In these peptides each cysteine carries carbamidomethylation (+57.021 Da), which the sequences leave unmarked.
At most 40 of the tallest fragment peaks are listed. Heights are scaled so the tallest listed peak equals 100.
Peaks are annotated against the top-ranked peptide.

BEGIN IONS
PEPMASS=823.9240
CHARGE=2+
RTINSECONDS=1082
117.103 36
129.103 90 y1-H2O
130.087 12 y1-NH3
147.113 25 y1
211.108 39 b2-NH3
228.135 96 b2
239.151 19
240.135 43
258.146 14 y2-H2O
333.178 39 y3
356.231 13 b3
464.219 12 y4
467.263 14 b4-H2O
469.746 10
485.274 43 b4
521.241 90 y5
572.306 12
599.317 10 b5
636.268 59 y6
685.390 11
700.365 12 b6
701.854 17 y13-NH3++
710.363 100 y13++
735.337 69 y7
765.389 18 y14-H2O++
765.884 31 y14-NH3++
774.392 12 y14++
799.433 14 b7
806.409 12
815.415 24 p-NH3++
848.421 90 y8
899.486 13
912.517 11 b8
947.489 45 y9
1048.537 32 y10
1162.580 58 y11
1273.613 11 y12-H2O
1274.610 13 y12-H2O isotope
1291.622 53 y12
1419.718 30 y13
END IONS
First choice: VQKENTVIVDGMGEK 99%
Molecular formula: C69H119N19O25S
Theoretical neutral mass: 1645.8345 Da
Precursor mass error: -0.7 ppm
Share of listed intensity explained: 88%

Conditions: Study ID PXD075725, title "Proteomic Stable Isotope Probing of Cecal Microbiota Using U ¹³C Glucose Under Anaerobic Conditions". Sample conditions: organism: mouse cecal microbiota; treatment: 100% U-13C glucose labelling; medium: deoxygenated M9 medium with 0.3 g/L sodium thioglycolate; setting: anaerobic incubation. The proteins had been digested by trypsin. Fragmentation: HCD; instrument: Orbitrap Fusion Lumos.